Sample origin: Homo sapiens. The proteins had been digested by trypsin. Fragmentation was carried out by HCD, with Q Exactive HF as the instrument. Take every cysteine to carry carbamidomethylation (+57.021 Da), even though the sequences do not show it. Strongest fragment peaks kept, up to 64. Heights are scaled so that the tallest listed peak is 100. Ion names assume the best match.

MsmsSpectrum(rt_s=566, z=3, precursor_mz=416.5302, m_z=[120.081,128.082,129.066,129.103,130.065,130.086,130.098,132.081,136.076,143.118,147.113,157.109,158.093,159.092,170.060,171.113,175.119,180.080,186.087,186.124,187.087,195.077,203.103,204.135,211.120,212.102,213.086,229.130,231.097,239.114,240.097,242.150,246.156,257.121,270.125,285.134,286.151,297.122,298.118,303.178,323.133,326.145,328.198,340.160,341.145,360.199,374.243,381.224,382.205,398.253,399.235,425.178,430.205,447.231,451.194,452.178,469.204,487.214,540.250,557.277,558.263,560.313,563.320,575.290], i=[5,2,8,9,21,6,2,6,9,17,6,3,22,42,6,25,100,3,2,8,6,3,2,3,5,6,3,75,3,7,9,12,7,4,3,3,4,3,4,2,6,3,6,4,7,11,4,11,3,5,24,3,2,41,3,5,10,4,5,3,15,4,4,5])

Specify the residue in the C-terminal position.
Arginine [R].

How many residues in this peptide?
Length: 10 residues.

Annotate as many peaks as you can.
175.119 = y1, 303.178 = y2, 360.199 = y3, 447.231 = y4, 575.290 = y5, 487.214 = b4, 157.109 = y1-H2O, 158.093 = y1-NH3, 286.151 = y2-NH3, 430.205 = y4-NH3, 557.277 = y5-H2O, 558.263 = y5-NH3, 239.114 = b2-H2O, 240.097 = b2-NH3, 340.160 = b3-H2O, 341.145 = b3-NH3, 469.204 = b4-H2O, 229.130 = a2, 186.087 = int. GQ, 203.103 = int. TE-CO, 213.086 = int. TE-H2O, 231.097 = int. TE, 159.092 = Imm-W

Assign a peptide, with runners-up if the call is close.
QQTEWQSGQR, very high

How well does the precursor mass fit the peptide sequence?
Compared with the calculated m/z (416.5303), the error amounts to -0.2 ppm.

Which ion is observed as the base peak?
m/z 175.119: y1, the last residue (R), charge 1+.

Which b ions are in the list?
b4.

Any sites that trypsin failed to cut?
There are none.